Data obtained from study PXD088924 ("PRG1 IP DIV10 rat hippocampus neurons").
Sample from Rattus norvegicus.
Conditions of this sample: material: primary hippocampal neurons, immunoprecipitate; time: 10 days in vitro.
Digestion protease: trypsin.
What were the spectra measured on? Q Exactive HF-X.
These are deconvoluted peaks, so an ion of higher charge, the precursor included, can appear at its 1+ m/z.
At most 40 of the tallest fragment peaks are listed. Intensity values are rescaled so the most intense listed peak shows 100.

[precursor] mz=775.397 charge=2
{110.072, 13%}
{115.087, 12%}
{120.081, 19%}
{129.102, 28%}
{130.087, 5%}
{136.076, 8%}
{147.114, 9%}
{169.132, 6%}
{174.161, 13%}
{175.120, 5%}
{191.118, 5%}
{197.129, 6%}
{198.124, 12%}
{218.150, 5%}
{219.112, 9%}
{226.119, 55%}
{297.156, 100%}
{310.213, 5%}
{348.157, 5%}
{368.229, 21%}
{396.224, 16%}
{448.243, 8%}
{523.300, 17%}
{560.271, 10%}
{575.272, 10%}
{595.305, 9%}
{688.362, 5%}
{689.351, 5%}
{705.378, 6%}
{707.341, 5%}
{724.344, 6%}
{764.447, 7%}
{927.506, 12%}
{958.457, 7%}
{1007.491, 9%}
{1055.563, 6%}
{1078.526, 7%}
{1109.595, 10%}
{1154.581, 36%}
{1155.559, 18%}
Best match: PQAVPVSFEFTEAK, 0.99
Elemental formula: C72H108N16O22; Cleavages seen: 9 of 13; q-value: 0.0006; Protein match: Microtubule-associated protein 1B (Map1b, P15205); Protein positions: 1349-1362; Measured neutral mass: 1548.779 Da; Order not fixed by the main ion series: P1-Q2, P5-V6, S7-F8, T11-E12
Marked peaks: 147.114 = y1, 218.150 = y2, 448.243 = y4, 595.305 = y5, 724.344 = y6, 958.457 = y8, 1154.581 = y10, 226.119 = b2, 297.156 = b3, 396.224 = b4, 129.102 = y1-H2O, 130.087 = y1-NH3, 198.124 = a2, 368.229 = a4, 169.132 = internal VP-CO, 197.129 = internal VP, 560.271 = internal PVSFE, 707.341 = internal PVSFEF, 120.081 = imm(F)